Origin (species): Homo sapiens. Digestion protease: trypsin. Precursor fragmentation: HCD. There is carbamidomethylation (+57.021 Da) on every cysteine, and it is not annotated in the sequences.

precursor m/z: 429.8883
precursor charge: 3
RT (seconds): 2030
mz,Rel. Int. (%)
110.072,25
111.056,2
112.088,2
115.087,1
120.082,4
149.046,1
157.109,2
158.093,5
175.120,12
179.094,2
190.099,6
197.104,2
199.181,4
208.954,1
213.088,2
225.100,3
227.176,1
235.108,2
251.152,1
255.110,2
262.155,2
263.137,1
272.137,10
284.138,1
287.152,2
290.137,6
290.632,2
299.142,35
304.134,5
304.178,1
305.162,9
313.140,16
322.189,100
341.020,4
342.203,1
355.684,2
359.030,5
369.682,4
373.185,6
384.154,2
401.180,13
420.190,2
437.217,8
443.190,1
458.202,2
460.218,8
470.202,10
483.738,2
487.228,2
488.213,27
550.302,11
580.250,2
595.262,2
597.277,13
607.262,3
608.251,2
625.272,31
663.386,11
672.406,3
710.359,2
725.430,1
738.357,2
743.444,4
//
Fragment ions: 175.120 = y1 +R, 322.189 = y2 +F, 437.217 = y3 +D, 550.302 = y4 +I, 663.386 = y5 +L, 272.137 = b2 +RN(+0.98), 401.180 = b3 +E, 488.213 = b4 +S, 625.272 = b5 +H, 313.140 = b5++, 738.357 = b6 +L, 369.682 = b6++, 483.738 = b8++ +ID, 157.109 = y1-H2O, 158.093 = y1-NH3, 304.178 = y2-H2O, 305.162 = y2-NH3, 420.190 = y3-NH3, 255.110 = b2-NH3, 384.154 = b3-NH3, 470.202 = b4-H2O, 607.262 = b5-H2O, 608.251 = b5-NH3, 304.134 = b5-H2O++, 373.185 = a3, 460.218 = a4, 597.277 = a5, 710.359 = a6, 197.104 = internal SH-CO, 199.181 = internal LI-CO, 225.100 = internal SH, 227.176 = internal LI, 251.152 = internal HL, 342.203 = internal LID, 110.072 = H immonium, 112.088 = R-NH3 immonium, 120.082 = F immonium
Possible peptides:
#1 RN(+0.98)ESHLIDFR - firm
Elemental formula: C55H86N18O18
Mass error: +4.9 ppm
Cleavages seen: 8 of 9
Order taken from the database: R1-N2